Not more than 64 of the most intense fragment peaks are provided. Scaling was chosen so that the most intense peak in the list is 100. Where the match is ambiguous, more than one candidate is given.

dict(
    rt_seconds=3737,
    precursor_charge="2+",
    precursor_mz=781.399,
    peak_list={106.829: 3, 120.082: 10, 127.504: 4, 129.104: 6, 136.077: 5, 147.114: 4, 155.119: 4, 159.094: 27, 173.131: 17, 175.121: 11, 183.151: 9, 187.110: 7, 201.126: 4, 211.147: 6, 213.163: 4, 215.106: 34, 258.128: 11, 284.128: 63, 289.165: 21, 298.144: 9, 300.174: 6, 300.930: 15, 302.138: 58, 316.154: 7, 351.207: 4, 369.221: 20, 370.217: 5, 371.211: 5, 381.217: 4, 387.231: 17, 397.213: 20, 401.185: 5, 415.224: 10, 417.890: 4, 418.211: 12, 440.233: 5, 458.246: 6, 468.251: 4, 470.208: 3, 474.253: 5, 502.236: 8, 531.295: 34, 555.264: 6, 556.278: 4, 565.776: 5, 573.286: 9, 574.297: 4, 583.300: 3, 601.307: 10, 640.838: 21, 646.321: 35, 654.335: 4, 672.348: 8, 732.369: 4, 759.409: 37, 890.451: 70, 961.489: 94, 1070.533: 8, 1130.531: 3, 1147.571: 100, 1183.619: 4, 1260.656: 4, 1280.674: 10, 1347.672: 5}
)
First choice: VDSIWAMIDIENR
P(correct): 0.99
Elemental formula: C68H108N18O22S | Monoisotopic mass: 1560.7606 Da | Share of listed intensity explained: 79% | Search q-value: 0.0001 | Observed mass: 1560.783 Da
Annotated peaks: Imm-W 159.094, internal SI-28 173.131, y1 175.121, a2 187.110, internal SI 201.126, b2 215.106, internal WA 258.128, b3-18 284.128, y2 289.165, internal DSI-18 298.144, internal IW 300.174, b3 302.138, internal DSI 316.154, internal IWA 371.211, a4 387.231, b4-18 397.213, y3-17 401.185, b4 415.224, y3 418.211, internal SIWA 458.246, internal DSIW 502.236, y4 531.295, y9-17^2 565.776, b5-18 583.300, b5 601.307, y5 646.321, b6-18 654.335, b6 672.348, y6 759.409, y7 890.451, y8 961.489, y9 1147.571, y10 1260.656

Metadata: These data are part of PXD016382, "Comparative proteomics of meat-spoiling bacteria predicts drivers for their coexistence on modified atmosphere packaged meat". Protein digestion was performed with trypsin. Precursors were fragmented using HCD; instrument: Q Exactive HF-X.